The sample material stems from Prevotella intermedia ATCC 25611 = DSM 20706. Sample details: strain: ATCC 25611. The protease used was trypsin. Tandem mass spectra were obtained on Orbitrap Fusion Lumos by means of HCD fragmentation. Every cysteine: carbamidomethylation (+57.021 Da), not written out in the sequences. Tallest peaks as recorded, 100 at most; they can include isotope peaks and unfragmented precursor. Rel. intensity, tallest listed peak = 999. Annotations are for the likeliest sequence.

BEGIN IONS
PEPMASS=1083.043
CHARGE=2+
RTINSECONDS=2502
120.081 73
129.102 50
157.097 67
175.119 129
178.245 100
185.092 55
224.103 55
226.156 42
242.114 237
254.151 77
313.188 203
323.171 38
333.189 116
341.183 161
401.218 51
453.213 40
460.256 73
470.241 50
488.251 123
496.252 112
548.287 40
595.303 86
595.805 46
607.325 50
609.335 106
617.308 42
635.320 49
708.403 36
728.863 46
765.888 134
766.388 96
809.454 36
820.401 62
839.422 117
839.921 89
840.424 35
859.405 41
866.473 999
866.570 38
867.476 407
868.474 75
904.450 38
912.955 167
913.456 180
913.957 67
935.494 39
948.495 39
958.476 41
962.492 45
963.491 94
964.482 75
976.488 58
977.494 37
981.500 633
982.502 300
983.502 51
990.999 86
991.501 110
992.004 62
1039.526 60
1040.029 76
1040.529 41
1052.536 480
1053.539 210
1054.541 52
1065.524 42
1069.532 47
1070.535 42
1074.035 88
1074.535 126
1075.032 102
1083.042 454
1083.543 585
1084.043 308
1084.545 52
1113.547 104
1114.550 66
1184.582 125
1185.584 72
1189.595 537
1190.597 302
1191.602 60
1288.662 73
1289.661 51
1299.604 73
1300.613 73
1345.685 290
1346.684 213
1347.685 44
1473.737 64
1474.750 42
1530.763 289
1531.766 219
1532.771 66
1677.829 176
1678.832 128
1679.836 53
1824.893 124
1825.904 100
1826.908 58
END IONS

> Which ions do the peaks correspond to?
m/z 175.119: y1
m/z 333.189: y3
m/z 496.252: y4
m/z 609.335: y5
m/z 708.403: y6
m/z 809.454: y7
m/z 866.473: y8
m/z 981.500: y9
m/z 1052.536: y10
m/z 1189.595: y11
m/z 595.303: y11++
m/z 1288.662: y12
m/z 1345.685: y13
m/z 1473.737: y14
m/z 1530.763: y15
m/z 765.888: y15++
m/z 1677.829: y16
m/z 839.422: y16++
m/z 1824.893: y17
m/z 912.955: y17++
m/z 962.492: y18++
m/z 990.999: y19++
m/z 1039.526: y20++
m/z 185.092: b2
m/z 242.114: b3
m/z 341.183: b4
m/z 488.251: b5
m/z 635.320: b6
m/z 820.401: b8
m/z 976.488: b10
m/z 1113.547: b11
m/z 1184.582: b12
m/z 1299.604: b13
m/z 963.491: y9-H2O
m/z 964.482: y9-NH3
m/z 728.863: y14-NH3++
m/z 904.450: y17-NH3++
m/z 224.103: b3-H2O
m/z 323.171: b4-H2O
m/z 470.241: b5-H2O
m/z 617.308: b6-H2O
m/z 859.405: b9-H2O
m/z 958.476: b10-H2O
m/z 157.097: a2
m/z 313.188: a4
m/z 460.256: a5
m/z 607.325: a6
m/z 948.495: a10
m/z 1074.035: precursor-H2O++
m/z 1083.042: precursor++
m/z 254.151: int. PGV
m/z 401.218: int. PGVF
m/z 548.287: int. PGVFF
m/z 120.081: imm(F)
m/z 595.805: y11++ iso1
m/z 766.388: y15++ iso1
m/z 839.921: y16++ iso1
m/z 840.424: y16++ iso2
m/z 867.476: y8 iso1
m/z 868.474: y8 iso2
m/z 913.456: y17++ iso1
m/z 913.957: y17++ iso2
m/z 977.494: b10 iso1
m/z 982.502: y9 iso1
m/z 983.502: y9 iso2
m/z 991.501: y19++ iso1
m/z 992.004: y19++ iso2
m/z 1040.029: y20++ iso1
m/z 1040.529: y20++ iso2
m/z 1053.539: y10 iso1
m/z 1054.541: y10 iso2
m/z 1074.535: precursor-H2O++ iso1
m/z 1075.032: precursor-H2O++ iso2
m/z 1083.543: precursor++ iso1
m/z 1084.043: precursor++ iso2
m/z 1084.545: precursor++ iso3
m/z 1114.550: b11 iso1
m/z 1185.584: b12 iso1
m/z 1190.597: y11 iso1
m/z 1191.602: y11 iso2
m/z 1289.661: y12 iso1
m/z 1300.613: b13 iso1
m/z 1346.684: y13 iso1
m/z 1347.685: y13 iso2
m/z 1474.750: y14 iso1
m/z 1531.766: y15 iso1
m/z 1532.771: y15 iso2
m/z 1678.832: y16 iso1
m/z 1679.836: y16 iso2
m/z 1825.904: y17 iso1
m/z 1826.908: y17 iso2

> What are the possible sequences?
SPGVFFGQGVHAN(+0.98)GTVLYSAR [0.99]

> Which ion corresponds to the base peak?
The ion observed at m/z 866.473 is y8. It represents the last 8 residues (GTVLYSAR), charge 1+.

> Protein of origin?
DNA-directed RNA polymerase (rpoB, K4LMZ7), residues 138 to 158.